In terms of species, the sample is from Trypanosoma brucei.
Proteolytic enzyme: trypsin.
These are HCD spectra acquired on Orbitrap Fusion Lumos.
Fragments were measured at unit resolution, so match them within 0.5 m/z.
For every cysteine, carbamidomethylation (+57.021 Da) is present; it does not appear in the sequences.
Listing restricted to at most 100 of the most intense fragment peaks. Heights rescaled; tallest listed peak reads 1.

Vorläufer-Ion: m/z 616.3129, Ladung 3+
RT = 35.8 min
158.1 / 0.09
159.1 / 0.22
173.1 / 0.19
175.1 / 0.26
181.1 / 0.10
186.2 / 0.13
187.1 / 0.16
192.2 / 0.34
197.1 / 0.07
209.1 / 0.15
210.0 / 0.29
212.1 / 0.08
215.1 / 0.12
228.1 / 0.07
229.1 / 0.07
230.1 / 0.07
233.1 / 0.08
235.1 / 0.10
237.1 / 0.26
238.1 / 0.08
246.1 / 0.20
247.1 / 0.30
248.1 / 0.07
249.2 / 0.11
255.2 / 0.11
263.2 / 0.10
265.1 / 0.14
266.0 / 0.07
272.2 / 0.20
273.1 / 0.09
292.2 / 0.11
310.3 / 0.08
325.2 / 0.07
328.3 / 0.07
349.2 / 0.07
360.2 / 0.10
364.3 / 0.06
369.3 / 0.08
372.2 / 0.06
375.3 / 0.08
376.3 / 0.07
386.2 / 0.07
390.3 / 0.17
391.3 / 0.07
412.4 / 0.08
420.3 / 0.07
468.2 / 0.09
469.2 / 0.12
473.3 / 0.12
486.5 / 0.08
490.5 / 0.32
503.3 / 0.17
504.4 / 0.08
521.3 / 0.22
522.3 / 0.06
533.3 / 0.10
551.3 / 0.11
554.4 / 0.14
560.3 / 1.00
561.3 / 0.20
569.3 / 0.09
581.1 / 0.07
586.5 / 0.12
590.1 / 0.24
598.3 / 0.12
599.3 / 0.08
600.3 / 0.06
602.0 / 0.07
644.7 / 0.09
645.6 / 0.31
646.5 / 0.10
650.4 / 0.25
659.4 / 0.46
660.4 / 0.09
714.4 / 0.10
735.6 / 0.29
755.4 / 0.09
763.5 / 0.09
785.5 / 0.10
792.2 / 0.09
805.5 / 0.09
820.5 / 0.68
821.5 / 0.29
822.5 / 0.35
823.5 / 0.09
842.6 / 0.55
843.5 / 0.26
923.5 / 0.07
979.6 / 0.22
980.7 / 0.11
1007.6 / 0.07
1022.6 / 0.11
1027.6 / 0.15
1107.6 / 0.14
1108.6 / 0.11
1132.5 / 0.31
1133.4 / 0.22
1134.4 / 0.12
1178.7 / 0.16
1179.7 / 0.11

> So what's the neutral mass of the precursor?
1845.917 Da, which is the difference m/z − 1.00728 multiplied by 3.

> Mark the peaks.
y(1) +R at 175.1, y(2) +P at 272.2, y(3) +N at 386.2, y(4) +S at 473.3, y(5) +L at 586.5, y(6) +Q at 714.4, y(7) +A at 785.5, y(9) +HG at 979.6, y(9)^2+ at 490.5, y(11) +GA at 1107.6, y(11)^2+ at 554.4, y(12) +A at 1178.7, y(12)^2+ at 590.1, y(14)^2+ +YQ at 735.6, y(15)^2+ +L at 792.2, b(2) +YT at 265.1, b(9)^2+ at 503.3, y(1)-NH3 at 158.1, y(2)-NH3 at 255.2, y(3)-NH3 at 369.3, y(5)-NH3 at 569.3, b(2)-H2O at 247.1, b(3)-H2O at 360.2, a(2) or y(4)^2+ at 237.1, y(16)^2+ or y(8) at 842.6, y(9) isotope at 980.7, y(11) isotope at 1108.6, y(12) isotope at 1179.7

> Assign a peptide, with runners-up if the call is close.
YTLYQAGAHGAQLSNPR (99%)

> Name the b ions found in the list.
b2 and b9.

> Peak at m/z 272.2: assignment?
Peak m/z 272.2 -> y(2): the last 2 residues (PR), charge 1+.

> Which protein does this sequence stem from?
Uncharacterized protein (Tb08.5H5.480, Q57UJ2), residues 166 to 182.